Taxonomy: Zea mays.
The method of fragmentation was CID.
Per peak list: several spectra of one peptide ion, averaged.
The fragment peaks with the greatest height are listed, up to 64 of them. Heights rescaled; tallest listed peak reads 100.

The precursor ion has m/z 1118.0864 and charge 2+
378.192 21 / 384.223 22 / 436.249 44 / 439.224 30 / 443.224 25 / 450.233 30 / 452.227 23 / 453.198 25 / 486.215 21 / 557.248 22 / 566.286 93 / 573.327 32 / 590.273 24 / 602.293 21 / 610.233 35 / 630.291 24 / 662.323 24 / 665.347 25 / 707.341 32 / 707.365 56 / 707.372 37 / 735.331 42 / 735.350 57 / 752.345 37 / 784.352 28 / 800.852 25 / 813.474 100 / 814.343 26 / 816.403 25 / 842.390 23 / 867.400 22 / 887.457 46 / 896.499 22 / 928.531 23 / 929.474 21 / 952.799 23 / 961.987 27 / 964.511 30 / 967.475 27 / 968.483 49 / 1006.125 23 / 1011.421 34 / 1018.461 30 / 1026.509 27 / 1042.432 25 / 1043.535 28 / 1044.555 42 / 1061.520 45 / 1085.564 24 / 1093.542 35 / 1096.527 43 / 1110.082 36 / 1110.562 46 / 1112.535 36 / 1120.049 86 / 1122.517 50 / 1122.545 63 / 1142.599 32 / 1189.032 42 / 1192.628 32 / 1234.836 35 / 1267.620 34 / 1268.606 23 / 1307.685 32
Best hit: LAQLFDQAGVVEVAEVIYN(+0.98)R, high
Matched intensity: 23%
Order not fixed by the main ion series: A2-Q3, L4-F5, D6-Q7, G9-V10, V13-E15, Y18-R20
Labelled peaks: 566.286 -> y4; 887.457 -> b8; 1061.520 -> y19^2; 1093.542 -> y9; 573.327 -> b5; 1142.599 -> b11; 1192.628 -> y10; 964.511 -> y8; 1043.535 -> b10; 961.987 -> y17^2; 1026.509 -> b10-NH3; 453.198 -> y3; 816.403 -> b7; 665.347 -> y5